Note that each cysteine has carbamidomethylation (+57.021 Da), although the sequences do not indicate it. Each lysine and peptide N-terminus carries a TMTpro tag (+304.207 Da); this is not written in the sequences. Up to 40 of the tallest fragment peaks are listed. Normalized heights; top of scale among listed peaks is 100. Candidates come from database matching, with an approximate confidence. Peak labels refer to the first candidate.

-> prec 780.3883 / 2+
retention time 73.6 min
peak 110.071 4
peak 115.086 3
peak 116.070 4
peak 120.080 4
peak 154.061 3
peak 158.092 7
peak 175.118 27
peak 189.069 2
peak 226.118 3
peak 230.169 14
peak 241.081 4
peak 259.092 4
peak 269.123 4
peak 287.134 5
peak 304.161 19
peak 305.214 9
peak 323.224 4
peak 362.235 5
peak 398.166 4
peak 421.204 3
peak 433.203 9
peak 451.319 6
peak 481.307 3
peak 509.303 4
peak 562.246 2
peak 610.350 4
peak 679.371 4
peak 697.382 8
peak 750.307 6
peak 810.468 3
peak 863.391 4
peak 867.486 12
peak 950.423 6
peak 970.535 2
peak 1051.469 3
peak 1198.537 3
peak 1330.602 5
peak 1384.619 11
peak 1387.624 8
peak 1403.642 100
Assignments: 175.118 y1 +R; 304.161 y2 +E; 433.203 y3 +E; 562.246 y4 +E; 750.307 y6 +GM; 863.391 y7 +L; 950.423 y8 +S; 1051.469 y9 +T; 1198.537 y10 +F; 362.235 b1 +G; 509.303 b2 +F; 610.350 b3 +T; 697.382 b4 +S; 810.468 b5 +L; 867.486 b6 +G; 158.092 y1-17; 287.134 y2-17; 679.371 b4-18; 481.307 a2; 189.069 int GM; 241.081 int EE-18; 259.092 int EE; 120.080 F immonium; 305.214 intact tag
Likeliest peptide: GFTSLGMEEER (confidence 99%)
Formula: C60[13C]7H107N15[15N]2O23S | Calculated monoisotopic mass: 1558.7622 Da | Share of listed intensity explained: 47% | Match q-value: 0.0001 | Source protein: Conserved oligomeric Golgi complex subunit 3 (Cog3, Q8CI04) | Organism: Mus musculus | Measured neutral mass: 1558.762 Da

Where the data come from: Species of origin: Mus musculus. Recorded for this sample: material: chondrocytes; extract: total protein (unenriched); fraction: 11. The enzyme used for digestion was trypsin. Analysis was carried out on Orbitrap Fusion Lumos.